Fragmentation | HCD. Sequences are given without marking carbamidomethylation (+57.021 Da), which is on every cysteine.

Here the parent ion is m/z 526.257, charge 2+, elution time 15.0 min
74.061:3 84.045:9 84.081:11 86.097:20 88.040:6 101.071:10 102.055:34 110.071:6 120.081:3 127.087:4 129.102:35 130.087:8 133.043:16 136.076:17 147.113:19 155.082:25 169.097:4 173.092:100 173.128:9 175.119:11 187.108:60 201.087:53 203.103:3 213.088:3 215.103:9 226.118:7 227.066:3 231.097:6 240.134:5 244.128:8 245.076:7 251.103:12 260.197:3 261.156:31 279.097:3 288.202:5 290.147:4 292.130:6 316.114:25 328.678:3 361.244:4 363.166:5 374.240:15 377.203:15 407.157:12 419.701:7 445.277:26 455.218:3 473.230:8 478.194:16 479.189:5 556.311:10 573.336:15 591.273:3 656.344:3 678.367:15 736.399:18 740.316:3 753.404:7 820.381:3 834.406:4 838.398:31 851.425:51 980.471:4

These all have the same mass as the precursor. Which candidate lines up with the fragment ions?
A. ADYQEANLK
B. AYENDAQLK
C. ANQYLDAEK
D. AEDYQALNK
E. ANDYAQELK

Answer: D
Number of matched b and y ions: 6 for A, 4 for B, 2 for C, 10 for D and 3 for E.

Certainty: 0.99
Peak assignments:
| m/z | ion |
|---|---|
| 147.113 | y1 |
| 261.156 | y2 |
| 374.240 | y3 |
| 445.277 | y4 |
| 573.336 | y5 |
| 736.399 | y6 |
| 851.425 | y7 |
| 980.471 | y8 |
| 201.087 | b2 |
| 316.114 | b3 |
| 129.102 | y1-H2O |
| 130.087 | y1-NH3 |
| 244.128 | y2-NH3 |
| 556.311 | y5-NH3 |
| 834.406 | y7-NH3 |
| 173.092 | a2 |
| 227.066 | int ED-H2O |
| 245.076 | int ED |
| 251.103 | int DY-CO |
| 279.097 | int DY |
| 292.130 | int YQ |
| 363.166 | int YQA |
| 407.157 | int DYQ |
| 478.194 | int DYQA |
| 84.045 | immonium E-H2O |
| 84.081 | immonium K-NH3 |
| 86.097 | immonium L/I |
| 88.040 | immonium D |
| 101.071 | immonium Q |
| 102.055 | immonium E |
| 136.076 | immonium Y |